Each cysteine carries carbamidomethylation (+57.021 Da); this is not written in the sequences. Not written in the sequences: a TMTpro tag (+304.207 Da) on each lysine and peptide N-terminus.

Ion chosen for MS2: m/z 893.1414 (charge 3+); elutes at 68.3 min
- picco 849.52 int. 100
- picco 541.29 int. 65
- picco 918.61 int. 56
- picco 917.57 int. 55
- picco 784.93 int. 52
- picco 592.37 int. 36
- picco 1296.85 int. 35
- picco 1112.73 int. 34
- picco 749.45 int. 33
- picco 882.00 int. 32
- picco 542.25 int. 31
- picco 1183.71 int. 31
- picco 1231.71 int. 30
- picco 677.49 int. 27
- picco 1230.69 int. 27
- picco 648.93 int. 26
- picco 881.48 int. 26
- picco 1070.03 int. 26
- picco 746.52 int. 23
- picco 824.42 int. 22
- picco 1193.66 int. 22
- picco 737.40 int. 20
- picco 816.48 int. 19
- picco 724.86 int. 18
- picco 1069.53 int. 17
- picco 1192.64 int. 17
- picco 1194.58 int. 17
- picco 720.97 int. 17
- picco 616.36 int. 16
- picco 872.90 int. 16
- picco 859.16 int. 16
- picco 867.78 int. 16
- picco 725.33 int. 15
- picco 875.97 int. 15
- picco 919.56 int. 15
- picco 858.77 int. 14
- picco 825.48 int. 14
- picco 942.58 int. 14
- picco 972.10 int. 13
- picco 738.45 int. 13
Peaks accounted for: y5 541.29, y7 +PV 737.40, y8 +S 824.42, y12 1192.64, y15^2+ +PGT 724.86, b5 816.48, b6 +T 917.57, b9 +PDT 1230.69, b19^2+ 1069.53, y20-18^2+ 972.10, b16-18^2+ 918.61, y5 13C 542.25, y8 13C 825.48
Top candidate: NVAQVTPDTPGTPASLSPVPGPDR [highly likely]
Monoisotopic mass: 2676.4043 Da; Precursor mass error: -0.7 ppm; Share of listed intensity explained: 34%; Bonds covered: 7 of 23; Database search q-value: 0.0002; Protein: 1,4-alpha-glucan branching enzyme GlgB (glgB, A0A291QGH9); Taxon: Streptomyces formicae; Neutral mass: 2676.402 Da; Order not fixed by the main ion series: N1-V5, P7-T9, P10-T12, P13-L16, P18-V19, P20-R24

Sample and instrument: The sample was taken from Streptomyces formicae. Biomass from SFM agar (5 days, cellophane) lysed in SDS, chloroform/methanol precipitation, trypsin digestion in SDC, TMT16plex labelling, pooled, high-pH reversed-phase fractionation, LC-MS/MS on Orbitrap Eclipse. Recorded for this sample: material: whole-cell biomass; medium: SFM agar; time: 5 days growth. The proteins had been digested by trypsin. Precursors were fragmented using CID; instrument: Orbitrap Eclipse. The fragment scans are low resolution (about ±0.5 m/z).